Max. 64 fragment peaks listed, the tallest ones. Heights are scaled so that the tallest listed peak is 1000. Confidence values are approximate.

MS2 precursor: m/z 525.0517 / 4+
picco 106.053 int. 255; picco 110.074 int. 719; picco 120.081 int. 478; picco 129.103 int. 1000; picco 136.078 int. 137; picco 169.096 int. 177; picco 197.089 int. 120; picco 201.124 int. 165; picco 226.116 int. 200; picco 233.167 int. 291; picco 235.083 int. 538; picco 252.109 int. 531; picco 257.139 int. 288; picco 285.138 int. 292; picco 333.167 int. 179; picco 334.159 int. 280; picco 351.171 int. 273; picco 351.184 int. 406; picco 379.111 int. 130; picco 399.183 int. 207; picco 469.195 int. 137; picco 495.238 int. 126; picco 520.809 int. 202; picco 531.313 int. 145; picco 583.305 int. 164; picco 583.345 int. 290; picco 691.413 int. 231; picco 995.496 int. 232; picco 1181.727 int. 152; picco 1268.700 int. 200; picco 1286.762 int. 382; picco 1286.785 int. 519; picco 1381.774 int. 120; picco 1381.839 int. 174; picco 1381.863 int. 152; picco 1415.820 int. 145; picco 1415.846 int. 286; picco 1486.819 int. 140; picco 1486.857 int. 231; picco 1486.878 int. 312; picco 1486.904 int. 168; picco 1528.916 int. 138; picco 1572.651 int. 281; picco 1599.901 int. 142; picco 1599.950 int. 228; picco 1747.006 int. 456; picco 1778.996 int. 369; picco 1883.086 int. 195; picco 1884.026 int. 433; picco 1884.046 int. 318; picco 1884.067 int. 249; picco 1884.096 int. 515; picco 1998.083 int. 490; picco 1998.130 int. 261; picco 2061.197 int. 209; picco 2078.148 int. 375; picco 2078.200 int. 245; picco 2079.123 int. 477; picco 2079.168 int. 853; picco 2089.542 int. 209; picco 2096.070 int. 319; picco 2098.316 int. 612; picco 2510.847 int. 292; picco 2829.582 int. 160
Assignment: VNHFIAEFKRKHKKDIS - very high
Molecular formula: C96H153N29O24
Calculated mass: 2096.1643 Da
Precursor error: +6.4 ppm
Bond coverage: 9 of 16
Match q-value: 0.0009
Organism: Homo sapiens
Measured neutral mass: 2096.178 Da
Peak labels: {"106.053": "y1", "110.074": "imm. H", "120.081": "imm. F", "197.089": "b2-NH3", "201.124": "y2-H2O", "333.167": "b3-H2O", "334.159": "y3", "351.184": "b3", "399.183": "int(NHF)", "520.809": "p-NH3^4+", "1286.762": "y10", "1415.820": "y11", "1486.857": "y12", "1599.950": "y13", "1747.006": "y14", "1884.067": "y15", "1998.083": "y16"}

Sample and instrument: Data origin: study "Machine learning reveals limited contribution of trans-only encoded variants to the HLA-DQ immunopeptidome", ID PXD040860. Organism(s): Homo sapiens. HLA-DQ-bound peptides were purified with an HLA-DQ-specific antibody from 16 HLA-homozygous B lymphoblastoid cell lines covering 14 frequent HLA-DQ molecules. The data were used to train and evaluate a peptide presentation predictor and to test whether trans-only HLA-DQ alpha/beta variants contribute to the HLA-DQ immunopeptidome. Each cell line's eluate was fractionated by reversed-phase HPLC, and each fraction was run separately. Conditions of this sample: run type: fraction series; strain: IHW09063; material: HLA-homozygous B lymphoblastoid cells; medium: RPMI with 15% fetal bovine serum and sodium pyruvate; extract: HLA-DQ-bound peptides (SPVL3 antibody affinity eluate); fraction: RP-HPLC fraction 20. The peptides were not produced by a protease digestion step. Which instrument? TripleTOF 5600.